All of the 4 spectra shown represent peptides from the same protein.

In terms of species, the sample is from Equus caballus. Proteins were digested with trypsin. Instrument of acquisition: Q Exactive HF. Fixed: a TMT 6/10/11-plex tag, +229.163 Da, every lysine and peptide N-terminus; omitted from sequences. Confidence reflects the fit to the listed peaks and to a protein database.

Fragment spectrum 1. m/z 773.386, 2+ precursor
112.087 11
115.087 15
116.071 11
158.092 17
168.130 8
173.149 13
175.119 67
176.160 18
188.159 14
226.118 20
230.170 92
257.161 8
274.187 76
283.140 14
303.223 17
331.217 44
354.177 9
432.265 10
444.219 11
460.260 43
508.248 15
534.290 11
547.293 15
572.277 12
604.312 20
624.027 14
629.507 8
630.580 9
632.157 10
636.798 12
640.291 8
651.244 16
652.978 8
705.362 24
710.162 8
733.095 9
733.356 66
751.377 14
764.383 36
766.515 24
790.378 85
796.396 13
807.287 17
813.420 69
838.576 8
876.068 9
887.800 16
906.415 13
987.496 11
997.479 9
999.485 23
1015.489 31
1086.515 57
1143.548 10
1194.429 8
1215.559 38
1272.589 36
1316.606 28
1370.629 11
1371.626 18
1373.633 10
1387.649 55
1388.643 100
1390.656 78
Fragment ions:
| m/z | ion |
|---|---|
| 175.119 | y1 +R |
| 274.187 | y2 +V |
| 813.420 | y7 |
| 999.485 | y9 +GE |
| 1086.515 | y10 +S |
| 1215.559 | y11 +E |
| 331.217 | b1 +T |
| 460.260 | b2 +E |
| 547.293 | b3 +S |
| 604.312 | b4 +G |
| 733.356 | b5 +E |
| 790.378 | b6 +G |
| 1015.489 | b8 +PQ |
| 1143.548 | b9 +Q |
| 1272.589 | b10 +E |
| 158.092 | y1-17 |
| 257.161 | y2-17 |
| 796.396 | y7-17 |
| 997.479 | b8-18 |
| 303.223 | a1 |
| 432.265 | a2 |
| 705.362 | a5 |
| 987.496 | a8 |
| 764.383 | p-18^2+ |
| 226.118 | int(PQ) |
| 283.140 | int(GPQ) |
| 354.177 | int(PQQ) |
| 112.087 | immonium R-17 |
| 230.170 | tag ion |
Leading candidate: TESGEGPQQEVR
P(correct): 99%
Other contenders: none

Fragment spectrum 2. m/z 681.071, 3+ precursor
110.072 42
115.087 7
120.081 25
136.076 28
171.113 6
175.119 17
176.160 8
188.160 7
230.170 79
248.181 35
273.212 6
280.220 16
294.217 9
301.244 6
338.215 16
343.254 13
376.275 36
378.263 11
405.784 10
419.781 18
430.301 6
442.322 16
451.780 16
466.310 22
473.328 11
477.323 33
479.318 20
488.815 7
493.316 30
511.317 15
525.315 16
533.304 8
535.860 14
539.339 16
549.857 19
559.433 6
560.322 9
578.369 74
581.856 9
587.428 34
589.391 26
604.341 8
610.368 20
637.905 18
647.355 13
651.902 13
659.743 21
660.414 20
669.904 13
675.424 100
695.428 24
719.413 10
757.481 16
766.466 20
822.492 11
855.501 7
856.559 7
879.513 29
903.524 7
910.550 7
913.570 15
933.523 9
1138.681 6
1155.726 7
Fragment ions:
| m/z | ion |
|---|---|
| 376.275 | y1 +K |
| 539.339 | y2 +Y |
| 695.428 | y4 +GV |
| 766.466 | y5 +A |
| 903.524 | y6 +H |
| 343.254 | b1 +L |
| 442.322 | b2 +V |
| 589.391 | b3 +F |
| 757.481 | b5 +PA |
| 913.570 | b7 +VG |
| 1138.681 | b9 +PQ |
| 110.072 | immonium H |
| 120.081 | immonium F |
| 136.076 | immonium Y |
| 230.170 | tag ion |
Leading candidate: LVFPAVGPQHAGVYK
P(correct): 99%
Other contenders: none

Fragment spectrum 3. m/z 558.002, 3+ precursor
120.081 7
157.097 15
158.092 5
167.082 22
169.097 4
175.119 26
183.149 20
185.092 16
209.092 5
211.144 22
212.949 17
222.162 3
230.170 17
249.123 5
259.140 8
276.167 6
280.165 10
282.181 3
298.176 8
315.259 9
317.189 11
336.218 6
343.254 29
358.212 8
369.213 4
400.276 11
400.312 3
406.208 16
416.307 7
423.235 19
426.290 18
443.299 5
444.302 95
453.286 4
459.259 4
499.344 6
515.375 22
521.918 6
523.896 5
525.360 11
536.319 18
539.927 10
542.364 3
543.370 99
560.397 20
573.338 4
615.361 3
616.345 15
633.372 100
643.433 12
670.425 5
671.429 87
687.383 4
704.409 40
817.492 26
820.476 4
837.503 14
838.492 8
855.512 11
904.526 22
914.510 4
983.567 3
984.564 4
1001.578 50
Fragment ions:
| m/z | ion |
|---|---|
| 175.119 | y1 +R |
| 276.167 | y2 +T |
| 423.235 | y3 +F |
| 536.319 | y4 +L |
| 633.372 | y5 +P |
| 317.189 | y5^2+ |
| 704.409 | y6 +A |
| 817.492 | y7 +L |
| 904.526 | y8 +S |
| 1001.578 | y9 +P |
| 343.254 | b1 +L |
| 444.302 | b2 +T |
| 543.370 | b3 +V |
| 671.429 | b4 +Q |
| 855.512 | b6 +PS |
| 158.092 | y1-17 |
| 259.140 | y2-17 |
| 406.208 | y3-17 |
| 615.361 | y5-18 |
| 616.345 | y5-17 |
| 687.383 | y6-17 |
| 983.567 | y9-18 |
| 426.290 | b2-18 |
| 525.360 | b3-18 |
| 837.503 | b6-18 |
| 838.492 | b6-17 |
| 315.259 | a1 |
| 416.307 | a2 |
| 515.375 | a3 |
| 643.433 | a4 |
| 157.097 | int(PS-28) |
| 167.082 | int(PS-18) |
| 169.097 | int(AP) |
| 183.149 | int(PL-28) |
| 185.092 | int(PS) |
| 211.144 | int(PL) |
| 249.123 | int(FT) |
| 280.165 | int(PSL-18) |
| 282.181 | int(LAP) |
| 298.176 | int(PSL) |
| 358.212 | int(PLF) |
| 369.213 | int(PSLA) |
| 459.259 | int(PLFT) |
| 120.081 | immonium F |
| 230.170 | tag ion |
| 984.564 | y9-18 M+1 |
Leading candidate: LTVQPSLAPLFTR
P(correct): 99%
Other contenders: none

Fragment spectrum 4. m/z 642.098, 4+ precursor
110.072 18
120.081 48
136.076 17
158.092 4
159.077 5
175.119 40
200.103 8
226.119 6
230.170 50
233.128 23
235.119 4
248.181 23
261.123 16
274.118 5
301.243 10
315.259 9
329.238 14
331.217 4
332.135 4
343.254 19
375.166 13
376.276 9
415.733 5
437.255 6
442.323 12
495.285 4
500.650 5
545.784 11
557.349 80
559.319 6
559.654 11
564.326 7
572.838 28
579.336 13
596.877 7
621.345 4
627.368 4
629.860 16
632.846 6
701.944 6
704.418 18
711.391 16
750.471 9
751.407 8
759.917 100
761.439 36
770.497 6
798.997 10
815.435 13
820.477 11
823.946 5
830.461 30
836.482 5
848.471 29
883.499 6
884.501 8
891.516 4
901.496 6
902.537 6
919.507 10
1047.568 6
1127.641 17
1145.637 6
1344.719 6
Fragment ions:
| m/z | ion |
|---|---|
| 175.119 | y1 +R |
| 579.336 | y5 |
| 572.838 | y10^2+ |
| 629.860 | y11^2+ +N |
| 711.391 | y12^2+ +Y |
| 759.917 | y13^2+ +P |
| 823.946 | y14^2+ +Q |
| 343.254 | b1 +I |
| 442.323 | b2 +V |
| 557.349 | b3 +D |
| 704.418 | b4 +F |
| 761.439 | b5 +G |
| 848.471 | b6 +S |
| 919.507 | b7 +A |
| 1047.568 | b8 +Q |
| 158.092 | y1-17 |
| 902.537 | y8-17 |
| 1127.641 | y10-17 |
| 564.326 | y10-17^2+ |
| 621.345 | y11-17^2+ |
| 751.407 | y13-17^2+ |
| 815.435 | y14-17^2+ |
| 830.461 | b6-18 |
| 901.496 | b7-18 |
| 315.259 | a1 |
| 820.477 | a6 |
| 891.516 | a7 |
| 159.077 | int(SA) |
| 200.103 | int(AQ) |
| 226.119 | int(QP) |
| 233.128 | int(PY-28) |
| 261.123 | int(PY) |
| 375.166 | int(PYN) |
| 110.072 | immonium H |
| 120.081 | immonium F |
| 136.076 | immonium Y |
| 230.170 | tag ion |
Leading candidate: IVDFGSAQPYNPQALRPLGHR
P(correct): 99%
Other contenders: none

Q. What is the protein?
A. non-specific serine/threonine protein kinase (SPEG, A0A3Q2LQW8).